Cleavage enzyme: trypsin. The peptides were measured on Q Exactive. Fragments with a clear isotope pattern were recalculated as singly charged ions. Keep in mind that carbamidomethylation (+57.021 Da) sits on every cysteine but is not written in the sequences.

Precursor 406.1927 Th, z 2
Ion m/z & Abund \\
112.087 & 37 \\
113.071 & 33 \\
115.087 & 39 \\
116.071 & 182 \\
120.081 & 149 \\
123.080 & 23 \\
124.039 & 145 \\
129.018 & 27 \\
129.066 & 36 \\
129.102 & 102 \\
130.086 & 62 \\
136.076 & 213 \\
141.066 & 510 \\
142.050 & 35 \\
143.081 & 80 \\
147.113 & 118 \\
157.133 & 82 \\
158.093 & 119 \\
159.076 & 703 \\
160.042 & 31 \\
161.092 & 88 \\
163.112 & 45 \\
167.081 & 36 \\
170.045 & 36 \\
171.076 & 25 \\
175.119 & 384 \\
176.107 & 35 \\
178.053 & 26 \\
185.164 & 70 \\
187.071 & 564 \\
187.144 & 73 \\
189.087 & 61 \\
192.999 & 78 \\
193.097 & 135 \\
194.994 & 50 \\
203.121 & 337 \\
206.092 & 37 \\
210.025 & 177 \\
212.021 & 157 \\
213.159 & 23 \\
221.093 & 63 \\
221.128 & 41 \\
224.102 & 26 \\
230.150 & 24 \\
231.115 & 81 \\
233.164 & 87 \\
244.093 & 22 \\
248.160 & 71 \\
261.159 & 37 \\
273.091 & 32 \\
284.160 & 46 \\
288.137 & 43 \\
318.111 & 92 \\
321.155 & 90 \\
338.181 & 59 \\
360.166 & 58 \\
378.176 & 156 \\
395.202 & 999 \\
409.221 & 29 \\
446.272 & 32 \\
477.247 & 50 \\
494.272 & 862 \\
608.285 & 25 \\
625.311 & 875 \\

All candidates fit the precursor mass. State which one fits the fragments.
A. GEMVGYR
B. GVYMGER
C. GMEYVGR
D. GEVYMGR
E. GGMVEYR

GEMVGYR, labeled A. Looking at matched b and y ions, we get 7 for A, 1 for B, 3 for C, 3 for D and 2 for E.

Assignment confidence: 0.99
Matched peaks: {"112.087": "imm(R-NH3)", "136.076": "imm(Y)", "158.093": "y1-NH3", "159.076": "a2", "175.119": "y1", "187.071": "b2", "193.097": "int(GY-CO)", "203.121": "int(MV-CO)", "221.093": "int(GY)", "231.115": "int(MV)", "288.137": "int(MVG)", "318.111": "b3", "321.155": "y2-NH3", "338.181": "y2", "378.176": "y3-NH3", "395.202": "y3", "477.247": "y4-NH3", "494.272": "y4", "608.285": "y5-NH3", "625.311": "y5"}